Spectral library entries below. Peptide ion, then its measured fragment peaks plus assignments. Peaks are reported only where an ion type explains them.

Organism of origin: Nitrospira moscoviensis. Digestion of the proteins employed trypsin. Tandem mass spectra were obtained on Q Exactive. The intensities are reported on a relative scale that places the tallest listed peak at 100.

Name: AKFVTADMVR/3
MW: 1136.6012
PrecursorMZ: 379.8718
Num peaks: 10
84.081 78 imm K-NH3
104.053 44 imm M
120.081 45 imm F
175.118 97 y1
200.139 24 b2
274.187 53 y2
405.227 100 y3
446.277 19 b4
520.252 69 y4
591.293 23 y5
ID confidence: 99%

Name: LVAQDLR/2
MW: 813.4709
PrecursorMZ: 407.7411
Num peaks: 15
72.081 54 imm V
84.045 3 imm Q-NH3
86.097 100 imm L/I
112.087 4 imm R-NH3
158.092 4 y1-NH3
175.118 15 y1
185.164 52 a2
200.102 4 internal AQ
213.159 11 b2
271.175 3 y2-NH3
288.201 39 y2
315.127 4 internal AQD
403.231 5 y3
531.285 5 y4
602.323 32 y5
ID confidence: 99%

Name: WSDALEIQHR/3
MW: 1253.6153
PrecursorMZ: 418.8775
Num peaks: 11
102.055 24 imm E
110.071 19 imm H
112.087 23 imm R-NH3
158.092 13 y1-NH3
159.091 100 imm W
175.118 90 y1
274.101 17 internal SDA
312.176 25 y2
440.235 29 y3
553.317 49 y4
682.353 46 y5
ID confidence: 99%